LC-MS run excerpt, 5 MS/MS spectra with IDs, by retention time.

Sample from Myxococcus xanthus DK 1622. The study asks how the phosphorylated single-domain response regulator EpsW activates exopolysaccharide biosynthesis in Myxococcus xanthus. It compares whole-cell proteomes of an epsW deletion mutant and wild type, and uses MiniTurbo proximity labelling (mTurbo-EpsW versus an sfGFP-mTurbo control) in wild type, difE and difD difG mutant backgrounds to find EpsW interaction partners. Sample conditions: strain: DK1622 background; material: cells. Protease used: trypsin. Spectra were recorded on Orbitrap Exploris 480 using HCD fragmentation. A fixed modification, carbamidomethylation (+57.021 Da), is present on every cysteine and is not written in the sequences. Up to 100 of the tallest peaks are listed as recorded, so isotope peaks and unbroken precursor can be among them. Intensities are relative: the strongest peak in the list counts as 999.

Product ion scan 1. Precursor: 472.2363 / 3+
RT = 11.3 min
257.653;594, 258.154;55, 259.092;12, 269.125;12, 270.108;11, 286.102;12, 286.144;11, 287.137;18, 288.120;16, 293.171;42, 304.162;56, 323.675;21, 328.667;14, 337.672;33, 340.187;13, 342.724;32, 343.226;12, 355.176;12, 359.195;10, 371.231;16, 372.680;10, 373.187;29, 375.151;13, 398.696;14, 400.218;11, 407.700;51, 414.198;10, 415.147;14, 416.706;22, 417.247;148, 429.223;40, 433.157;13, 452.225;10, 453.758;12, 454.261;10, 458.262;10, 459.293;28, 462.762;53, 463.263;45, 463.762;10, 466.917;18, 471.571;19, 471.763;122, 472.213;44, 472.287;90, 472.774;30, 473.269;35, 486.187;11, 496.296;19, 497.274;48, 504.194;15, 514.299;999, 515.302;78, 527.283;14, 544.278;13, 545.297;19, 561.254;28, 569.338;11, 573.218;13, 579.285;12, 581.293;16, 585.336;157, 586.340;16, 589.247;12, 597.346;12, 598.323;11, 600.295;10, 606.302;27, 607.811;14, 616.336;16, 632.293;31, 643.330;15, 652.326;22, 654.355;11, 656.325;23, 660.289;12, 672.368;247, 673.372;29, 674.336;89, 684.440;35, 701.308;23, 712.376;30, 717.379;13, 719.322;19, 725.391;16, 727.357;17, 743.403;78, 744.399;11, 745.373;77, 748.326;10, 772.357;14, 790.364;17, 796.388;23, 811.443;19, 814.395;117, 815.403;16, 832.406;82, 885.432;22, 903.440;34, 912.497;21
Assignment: AEGSSATVDTHIAR (confidence 90%)
Ions assigned:
y4 496.296
y5 597.346
y12(2+) 607.811
y6 712.376
y7 811.443
y8 912.497

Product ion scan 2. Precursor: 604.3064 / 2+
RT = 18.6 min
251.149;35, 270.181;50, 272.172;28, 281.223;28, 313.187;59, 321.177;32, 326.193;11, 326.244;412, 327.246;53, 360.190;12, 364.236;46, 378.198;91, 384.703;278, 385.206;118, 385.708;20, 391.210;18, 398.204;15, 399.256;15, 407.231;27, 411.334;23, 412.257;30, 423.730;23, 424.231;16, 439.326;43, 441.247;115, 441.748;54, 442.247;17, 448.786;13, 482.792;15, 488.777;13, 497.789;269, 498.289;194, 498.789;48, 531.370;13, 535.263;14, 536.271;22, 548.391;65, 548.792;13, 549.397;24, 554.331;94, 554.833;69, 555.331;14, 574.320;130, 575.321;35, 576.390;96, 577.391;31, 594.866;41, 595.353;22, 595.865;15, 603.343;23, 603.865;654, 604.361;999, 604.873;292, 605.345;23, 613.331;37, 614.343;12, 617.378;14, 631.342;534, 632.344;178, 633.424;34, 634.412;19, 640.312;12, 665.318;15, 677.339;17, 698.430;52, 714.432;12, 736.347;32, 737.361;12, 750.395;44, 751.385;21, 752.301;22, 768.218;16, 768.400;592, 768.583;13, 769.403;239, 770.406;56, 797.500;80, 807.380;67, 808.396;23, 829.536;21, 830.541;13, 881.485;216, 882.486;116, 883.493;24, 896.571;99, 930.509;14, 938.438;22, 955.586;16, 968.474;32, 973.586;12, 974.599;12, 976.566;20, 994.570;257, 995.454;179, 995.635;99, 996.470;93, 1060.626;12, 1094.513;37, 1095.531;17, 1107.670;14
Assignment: IVGMAAEEYPK (confidence 90%)
Ions assigned:
b3 270.181
y3 407.231
y4 536.271
y5 665.318
y6 736.347
y7 807.380
y8 938.438
y9 995.454
y10 1094.513
Further peaks fit a co-eluting peptide: VILLHGPVGSSK (2+), giving y3 321.177, b3 326.244, y4 378.198, b4 439.326, y6 574.320, b5 576.390, y7 631.342, y8 768.400, y9 881.485, b10 973.586, y10 994.570

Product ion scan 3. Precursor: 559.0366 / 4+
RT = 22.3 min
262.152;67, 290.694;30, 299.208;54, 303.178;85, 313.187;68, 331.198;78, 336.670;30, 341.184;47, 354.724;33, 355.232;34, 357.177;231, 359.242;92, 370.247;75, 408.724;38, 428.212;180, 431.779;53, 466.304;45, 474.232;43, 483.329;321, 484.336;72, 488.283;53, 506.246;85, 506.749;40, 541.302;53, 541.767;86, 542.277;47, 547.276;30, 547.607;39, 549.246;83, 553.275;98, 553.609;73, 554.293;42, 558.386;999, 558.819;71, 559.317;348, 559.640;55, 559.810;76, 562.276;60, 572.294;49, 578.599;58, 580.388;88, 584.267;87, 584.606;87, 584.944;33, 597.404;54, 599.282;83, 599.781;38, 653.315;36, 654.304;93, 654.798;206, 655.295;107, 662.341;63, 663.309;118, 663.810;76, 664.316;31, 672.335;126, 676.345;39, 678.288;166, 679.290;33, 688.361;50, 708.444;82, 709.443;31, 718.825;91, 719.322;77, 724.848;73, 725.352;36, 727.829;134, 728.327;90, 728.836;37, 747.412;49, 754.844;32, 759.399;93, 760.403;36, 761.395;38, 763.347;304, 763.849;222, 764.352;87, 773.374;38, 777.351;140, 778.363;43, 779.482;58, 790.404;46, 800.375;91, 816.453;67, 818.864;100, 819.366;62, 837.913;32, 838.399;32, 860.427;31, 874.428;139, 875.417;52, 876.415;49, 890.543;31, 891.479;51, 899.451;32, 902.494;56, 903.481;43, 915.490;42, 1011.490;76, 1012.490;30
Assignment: KLQLPQAEQDAHDAEAELAR (confidence 99%)
Ions assigned:
b5(2+) 290.694
b6(2+) 354.724
int LQL 355.232
y3 359.242
b3 370.247
b4-NH3 466.304
b4 483.329
b4 isotope 484.336
y4 488.283
y9(2+) 506.246
y9(2+) isotope 506.749
y5-H2O 541.302
y10(2+) 541.767
b5 580.388
y16(3+) 584.267
y16(3+) isotope 584.606
y16(3+) 2nd isotope 584.944
y11(2+) 599.282
y11(2+) isotope 599.781
y12-H2O(2+) 654.304
y12-NH3(2+) 654.798
y12-NH3(2+) isotope 655.295
y12(2+) 663.309
y12(2+) isotope 663.810
y12(2+) 2nd isotope 664.316
y6 688.361
b6 708.444
b6 isotope 709.443
y13-H2O(2+) 718.825
y13-H2O(2+) isotope 719.322
y13(2+) 727.829
y13(2+) isotope 728.327
y14-NH3(2+) 754.844
y7 759.399
y7 isotope 760.403
y14(2+) 763.347
y14(2+) isotope 763.849
y14(2+) 2nd isotope 764.352
b14(2+) 773.374
b7 779.482
y15-NH3(2+) 818.864
y15-NH3(2+) isotope 819.366
b15(2+) 837.913
y8 874.428
b8-NH3 891.479
y9 1011.490
y9 isotope 1012.490

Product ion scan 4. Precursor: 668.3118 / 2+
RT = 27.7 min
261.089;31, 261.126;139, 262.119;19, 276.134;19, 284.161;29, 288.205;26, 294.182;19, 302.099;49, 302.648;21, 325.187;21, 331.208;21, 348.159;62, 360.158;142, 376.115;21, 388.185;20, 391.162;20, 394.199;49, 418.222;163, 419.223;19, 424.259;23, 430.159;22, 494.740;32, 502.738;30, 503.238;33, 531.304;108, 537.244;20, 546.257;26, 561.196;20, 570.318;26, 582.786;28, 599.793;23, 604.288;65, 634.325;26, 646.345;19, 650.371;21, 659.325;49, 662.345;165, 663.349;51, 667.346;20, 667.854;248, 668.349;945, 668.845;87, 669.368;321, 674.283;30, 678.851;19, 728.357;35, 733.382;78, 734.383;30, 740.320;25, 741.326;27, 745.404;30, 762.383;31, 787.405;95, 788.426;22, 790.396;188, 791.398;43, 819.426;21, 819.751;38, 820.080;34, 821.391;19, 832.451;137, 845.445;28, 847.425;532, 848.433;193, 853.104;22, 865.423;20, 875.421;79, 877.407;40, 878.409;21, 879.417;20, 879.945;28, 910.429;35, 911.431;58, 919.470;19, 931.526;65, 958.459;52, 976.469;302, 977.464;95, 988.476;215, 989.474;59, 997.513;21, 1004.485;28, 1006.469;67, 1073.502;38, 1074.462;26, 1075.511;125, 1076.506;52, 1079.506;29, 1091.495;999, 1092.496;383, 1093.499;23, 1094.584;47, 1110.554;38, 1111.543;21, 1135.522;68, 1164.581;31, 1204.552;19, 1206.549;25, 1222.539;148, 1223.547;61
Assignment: LMDEGGAMLWGR (confidence 99%)
Ions assigned:
int DEG 302.099
b3 360.158
int MDE 376.115
y3 418.222
y3 isotope 419.223
y4 531.304
y10-H2O(2+) 537.244
y10(2+) 546.257
y5 662.345
y5 isotope 663.349
b7 674.283
y6 733.382
y6 isotope 734.383
y8 847.425
y8 isotope 848.433
y9-H2O 958.459
y9 976.469
y9 isotope 977.464
y10-NH3 1074.462
y10 1091.495
y10 isotope 1092.496
y10 2nd isotope 1093.499
y11 1222.539
y11 isotope 1223.547
Further peaks fit a co-eluting peptide: M[+15.9949]LSPEDMVELR (2+), giving b2 261.126, y2 288.205, b3 348.159, y6 762.383, y8 988.476, y9 1075.511

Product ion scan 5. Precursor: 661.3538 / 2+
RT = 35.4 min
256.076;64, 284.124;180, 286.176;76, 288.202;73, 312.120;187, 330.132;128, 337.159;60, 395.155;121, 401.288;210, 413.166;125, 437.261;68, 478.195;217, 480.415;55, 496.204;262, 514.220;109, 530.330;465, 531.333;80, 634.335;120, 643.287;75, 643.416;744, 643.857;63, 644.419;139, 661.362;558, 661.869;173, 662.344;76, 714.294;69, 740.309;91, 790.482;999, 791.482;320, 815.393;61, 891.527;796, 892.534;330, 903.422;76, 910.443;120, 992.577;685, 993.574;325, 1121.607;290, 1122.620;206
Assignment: EAETTFLELLR (confidence 99%)
Ions assigned:
y2 288.202
b3-H2O 312.120
b3 330.132
y3 401.288
b4-H2O 413.166
y7-H2O(2+) 437.261
b5-H2O 514.220
y4 530.330
y4 isotope 531.333
y5 643.416
y5 isotope 644.419
y6 790.482
y6 isotope 791.482
y7 891.527
y7 isotope 892.534
b8-H2O 903.422
y8 992.577
y8 isotope 993.574
y9 1121.607
y9 isotope 1122.620